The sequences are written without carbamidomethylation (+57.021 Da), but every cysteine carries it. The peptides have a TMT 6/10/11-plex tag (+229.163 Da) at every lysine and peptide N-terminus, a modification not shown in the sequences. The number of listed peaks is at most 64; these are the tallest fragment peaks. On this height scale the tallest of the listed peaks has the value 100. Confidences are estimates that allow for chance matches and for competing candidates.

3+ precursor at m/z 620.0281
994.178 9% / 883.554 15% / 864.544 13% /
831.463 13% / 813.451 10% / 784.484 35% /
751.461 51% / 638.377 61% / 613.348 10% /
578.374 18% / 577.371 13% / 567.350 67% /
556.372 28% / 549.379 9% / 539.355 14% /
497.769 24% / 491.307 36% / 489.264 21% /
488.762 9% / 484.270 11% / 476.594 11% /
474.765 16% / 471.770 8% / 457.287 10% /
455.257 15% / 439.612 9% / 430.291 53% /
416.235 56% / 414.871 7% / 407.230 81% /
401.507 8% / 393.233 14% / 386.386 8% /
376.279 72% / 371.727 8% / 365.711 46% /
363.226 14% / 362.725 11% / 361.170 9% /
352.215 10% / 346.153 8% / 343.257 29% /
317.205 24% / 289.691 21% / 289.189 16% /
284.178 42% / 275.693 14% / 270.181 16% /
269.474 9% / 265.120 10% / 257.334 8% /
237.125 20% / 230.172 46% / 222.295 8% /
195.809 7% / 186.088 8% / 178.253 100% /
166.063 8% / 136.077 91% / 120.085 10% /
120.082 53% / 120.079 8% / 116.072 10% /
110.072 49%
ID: SLHYTYLLFDK (almost certain)
Modified residues: only the fixed ones | Formula: C84[13C]8H138N16[15N]2O22 | Calculated mass: 1857.0442 Da | Precursor mass error: +9.8 ppm | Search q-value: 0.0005 | Protein's organism: Desulfitobacterium hafniense | Observed mass: 1857.062 Da | Stretches of unproven order: none
Labelled peaks: 110.07 (imm(H)) | 120.08 (imm(F)) | 136.08 (imm(Y)) | 230.17 (whole tag) | 237.13 (internal-YT-28) | 265.12 (internal-YT) | 284.18 (b3^2) | 317.21 (b1) | 365.71 (b4^2) | 376.28 (y1) | 407.23 (b5-18^2) | 416.24 (b5^2) | 430.29 (b2) | 488.76 (b6-18^2) | 491.31 (y2) | 497.77 (b6^2) | 539.36 (a3) | 567.35 (b3) | 638.38 (y3) | 751.46 (y4) | 813.45 (b5-18) | 831.46 (b5) | 864.54 (y5)

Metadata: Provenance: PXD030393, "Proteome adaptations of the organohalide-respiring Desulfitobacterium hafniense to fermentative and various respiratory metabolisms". organism=Desulfitobacterium hafniense DCB-2. Experimental condition: strain: DCB-2; material: cells; extract: OFF-Gel peptide fraction; fraction: 09. Protease: trypsin. Spectra were recorded on Orbitrap Fusion Lumos using HCD fragmentation.